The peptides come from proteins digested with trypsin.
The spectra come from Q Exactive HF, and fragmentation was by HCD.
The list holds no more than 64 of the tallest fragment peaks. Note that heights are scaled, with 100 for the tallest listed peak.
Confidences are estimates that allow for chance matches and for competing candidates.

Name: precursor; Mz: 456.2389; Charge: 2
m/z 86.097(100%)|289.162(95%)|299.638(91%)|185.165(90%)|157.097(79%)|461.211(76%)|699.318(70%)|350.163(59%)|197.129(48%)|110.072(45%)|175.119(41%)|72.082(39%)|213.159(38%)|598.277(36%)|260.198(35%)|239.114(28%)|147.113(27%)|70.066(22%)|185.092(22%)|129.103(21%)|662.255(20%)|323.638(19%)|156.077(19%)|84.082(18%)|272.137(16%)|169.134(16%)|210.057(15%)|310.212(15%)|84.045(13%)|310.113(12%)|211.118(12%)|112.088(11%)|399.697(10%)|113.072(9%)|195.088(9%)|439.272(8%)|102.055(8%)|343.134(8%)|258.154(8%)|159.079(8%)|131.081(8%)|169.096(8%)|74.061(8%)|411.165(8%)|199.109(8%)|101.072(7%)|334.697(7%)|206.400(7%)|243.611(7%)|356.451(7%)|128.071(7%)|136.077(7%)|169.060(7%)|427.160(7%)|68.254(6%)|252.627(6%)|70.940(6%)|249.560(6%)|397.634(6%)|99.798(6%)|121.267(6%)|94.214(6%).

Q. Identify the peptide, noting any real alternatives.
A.
#1 LVTHGDNR	99%

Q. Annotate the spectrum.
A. y1 (175.119), y2 (289.162), y4 (461.211), y5++ (299.638), y6 (699.318), y6++ (350.163), y7++ (399.697), b2 (213.159), y2-NH3 (272.137), a2 (185.165), internal-HG (195.088), internal-TH-CO (211.118), internal-TH (239.114), internal-HGD (310.113), internal-THGD (411.165), V immonium (72.082), T immonium (74.061), L/I immonium (86.097), H immonium (110.072), R-NH3 immonium (112.088)

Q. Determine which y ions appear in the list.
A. y1, y2, y4, y5, y6 and y7.

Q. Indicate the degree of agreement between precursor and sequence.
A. Against the calculated m/z of 456.2383, the error is +1.3 ppm.